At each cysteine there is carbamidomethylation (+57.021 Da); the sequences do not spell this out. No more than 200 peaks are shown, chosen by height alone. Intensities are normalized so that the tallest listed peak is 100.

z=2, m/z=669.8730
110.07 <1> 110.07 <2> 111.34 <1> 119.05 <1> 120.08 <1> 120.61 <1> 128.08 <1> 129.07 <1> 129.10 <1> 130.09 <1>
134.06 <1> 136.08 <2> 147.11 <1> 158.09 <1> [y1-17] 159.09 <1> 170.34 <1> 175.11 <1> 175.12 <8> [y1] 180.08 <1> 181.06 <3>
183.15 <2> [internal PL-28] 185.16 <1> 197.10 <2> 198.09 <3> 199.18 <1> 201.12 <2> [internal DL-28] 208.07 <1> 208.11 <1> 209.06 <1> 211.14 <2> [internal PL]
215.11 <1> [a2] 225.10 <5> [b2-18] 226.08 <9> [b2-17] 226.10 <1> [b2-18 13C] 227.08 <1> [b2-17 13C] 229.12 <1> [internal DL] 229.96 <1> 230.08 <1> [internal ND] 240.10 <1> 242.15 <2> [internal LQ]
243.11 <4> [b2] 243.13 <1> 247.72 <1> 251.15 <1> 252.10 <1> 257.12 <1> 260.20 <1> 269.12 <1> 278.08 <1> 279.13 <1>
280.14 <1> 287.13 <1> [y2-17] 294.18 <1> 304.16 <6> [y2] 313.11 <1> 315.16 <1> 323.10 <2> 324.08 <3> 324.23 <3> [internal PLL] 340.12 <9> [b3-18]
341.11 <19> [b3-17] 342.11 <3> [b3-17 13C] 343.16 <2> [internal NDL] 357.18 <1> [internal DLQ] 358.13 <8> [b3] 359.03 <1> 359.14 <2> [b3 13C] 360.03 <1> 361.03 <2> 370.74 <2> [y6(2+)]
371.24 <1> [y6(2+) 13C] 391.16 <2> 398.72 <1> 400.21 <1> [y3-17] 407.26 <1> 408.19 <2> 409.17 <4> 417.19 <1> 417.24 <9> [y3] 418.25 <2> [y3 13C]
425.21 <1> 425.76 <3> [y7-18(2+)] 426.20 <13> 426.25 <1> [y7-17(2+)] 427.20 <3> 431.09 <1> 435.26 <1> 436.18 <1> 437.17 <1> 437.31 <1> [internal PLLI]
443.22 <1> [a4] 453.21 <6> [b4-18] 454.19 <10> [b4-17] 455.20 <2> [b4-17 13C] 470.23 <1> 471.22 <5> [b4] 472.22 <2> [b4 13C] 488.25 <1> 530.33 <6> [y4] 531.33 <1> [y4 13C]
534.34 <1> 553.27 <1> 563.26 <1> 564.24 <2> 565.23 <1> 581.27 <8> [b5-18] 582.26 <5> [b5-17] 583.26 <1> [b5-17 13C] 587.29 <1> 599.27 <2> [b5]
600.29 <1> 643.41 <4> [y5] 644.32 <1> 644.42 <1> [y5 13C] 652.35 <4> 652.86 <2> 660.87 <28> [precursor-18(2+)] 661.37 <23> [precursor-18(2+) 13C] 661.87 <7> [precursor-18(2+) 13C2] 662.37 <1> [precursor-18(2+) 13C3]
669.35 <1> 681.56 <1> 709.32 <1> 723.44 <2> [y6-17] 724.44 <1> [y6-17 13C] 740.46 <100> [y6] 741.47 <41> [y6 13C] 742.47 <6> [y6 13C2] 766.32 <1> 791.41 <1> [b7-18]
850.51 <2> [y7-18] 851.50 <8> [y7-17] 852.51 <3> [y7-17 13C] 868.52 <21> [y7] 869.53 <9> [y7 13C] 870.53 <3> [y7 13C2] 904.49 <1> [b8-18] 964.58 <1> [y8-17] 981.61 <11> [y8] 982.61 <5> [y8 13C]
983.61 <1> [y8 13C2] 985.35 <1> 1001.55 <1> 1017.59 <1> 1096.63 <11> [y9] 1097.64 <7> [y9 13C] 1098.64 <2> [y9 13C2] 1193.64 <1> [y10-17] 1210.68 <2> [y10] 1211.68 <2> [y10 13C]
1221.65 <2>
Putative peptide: QNDLQPLLIER (confident, 99%)
Modifications: none
Error: +0.8 ppm
Intensity explained: 85%
Bonds covered: 10 of 10
Species: Homo sapiens
Observed mass: 1337.731 Da
Order not fixed by the main ion series: none

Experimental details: The analysed material came from Homo sapiens. MS2 fragmentation method: HCD.